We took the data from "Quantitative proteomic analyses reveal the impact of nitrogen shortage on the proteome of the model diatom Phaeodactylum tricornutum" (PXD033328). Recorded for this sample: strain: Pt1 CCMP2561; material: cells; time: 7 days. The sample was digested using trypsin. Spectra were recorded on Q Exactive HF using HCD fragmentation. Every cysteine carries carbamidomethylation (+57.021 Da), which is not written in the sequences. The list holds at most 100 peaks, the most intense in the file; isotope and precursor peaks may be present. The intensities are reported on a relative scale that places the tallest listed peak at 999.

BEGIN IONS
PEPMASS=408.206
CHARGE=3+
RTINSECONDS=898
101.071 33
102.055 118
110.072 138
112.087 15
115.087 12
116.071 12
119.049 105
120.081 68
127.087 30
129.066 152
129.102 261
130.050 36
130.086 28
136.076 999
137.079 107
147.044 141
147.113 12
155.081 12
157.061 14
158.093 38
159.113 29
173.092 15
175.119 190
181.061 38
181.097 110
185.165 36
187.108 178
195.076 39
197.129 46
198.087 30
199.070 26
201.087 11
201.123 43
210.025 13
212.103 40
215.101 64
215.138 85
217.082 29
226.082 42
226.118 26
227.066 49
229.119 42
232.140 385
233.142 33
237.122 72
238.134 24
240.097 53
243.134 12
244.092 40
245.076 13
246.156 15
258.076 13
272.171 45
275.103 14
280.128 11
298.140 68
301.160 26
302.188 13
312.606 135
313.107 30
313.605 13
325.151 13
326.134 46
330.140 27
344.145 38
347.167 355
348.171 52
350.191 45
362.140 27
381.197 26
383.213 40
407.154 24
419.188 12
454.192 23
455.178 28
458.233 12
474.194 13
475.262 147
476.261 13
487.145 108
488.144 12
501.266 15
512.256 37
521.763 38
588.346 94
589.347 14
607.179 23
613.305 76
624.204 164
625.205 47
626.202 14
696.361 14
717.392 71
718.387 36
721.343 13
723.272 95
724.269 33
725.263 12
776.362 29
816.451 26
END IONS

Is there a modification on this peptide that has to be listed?
Yes, record deamidation on N8.

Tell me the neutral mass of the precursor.
1221.596 Da, i.e. (m/z − 1.00728) × 3.

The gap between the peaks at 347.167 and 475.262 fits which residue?
The distance between the peaks is 128.095, which fits the residue mass of lysine (K), 128.095.

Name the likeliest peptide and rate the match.
YQDVEIKN(deam)GR
Confidence: 99%

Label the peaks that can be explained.
Y immonium 136.076
y2 232.140
y3 347.167
y1 175.119
int(DV-CO) 187.108
y4 475.262
E immonium 102.055
Y immonium isotope 137.079
y5 588.346
int(EI-CO) 215.138
y6 717.392
int(DV) 215.101
y3 isotope 348.171
int(DVE-H2O) 326.134
y6-H2O²⁺ 350.191
int(VE-CO) 201.123
int(VE) 229.119
int(QD) 244.092
int(DVE) 344.145
y9-NH3²⁺ 521.763
y1-NH3 158.093
y2 isotope 233.142
Q immonium 101.071
y3-NH3 330.140
y7 816.451
y4²⁺ 238.134
R-NH3 immonium 112.087
b2-NH3 275.103
y5 isotope 589.347
y4 isotope 476.261
y4-NH3 458.233
int(EI) 243.134